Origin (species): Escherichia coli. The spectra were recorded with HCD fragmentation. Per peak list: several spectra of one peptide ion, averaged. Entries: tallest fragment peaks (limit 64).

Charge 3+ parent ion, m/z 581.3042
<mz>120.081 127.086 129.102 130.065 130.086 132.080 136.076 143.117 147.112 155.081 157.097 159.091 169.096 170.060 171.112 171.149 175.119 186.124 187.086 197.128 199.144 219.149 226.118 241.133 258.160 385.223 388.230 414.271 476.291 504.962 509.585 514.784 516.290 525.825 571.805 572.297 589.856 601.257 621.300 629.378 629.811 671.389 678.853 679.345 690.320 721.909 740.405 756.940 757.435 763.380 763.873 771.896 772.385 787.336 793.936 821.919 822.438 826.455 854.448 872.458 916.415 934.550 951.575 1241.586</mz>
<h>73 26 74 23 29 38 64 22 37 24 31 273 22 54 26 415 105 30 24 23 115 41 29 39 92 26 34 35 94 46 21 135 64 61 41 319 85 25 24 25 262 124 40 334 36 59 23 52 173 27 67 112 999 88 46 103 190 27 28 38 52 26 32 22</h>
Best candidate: VVWVDDRN(deam)QIQVNR
ID confidence: 98%
Calculated mass: 1740.8907 Da | Protein: NADP-specific glutamate dehydrogenase (gdhA, P00370) | Position in protein: 65-78 | Species: Escherichia coli | Order taken from the database: V12-N13
Peak assignments: 175.119: y1, 388.230: y3, 516.290: y4, 629.378: y5, 757.435: y6, 872.458: y7, 514.784: y8^2, 572.297: y9^2, 629.811: y10^2, 679.345: y11^2, 772.385: y12^2, 821.919: y13^2, 199.144: b2, 385.223: b3, 740.405: y6-NH3, 1241.586: y10-NH3, 621.300: y10-NH3^2, 763.380: y12-H2O^2, 763.873: y12-NH3^2, 171.149: a2, 159.091: Imm-W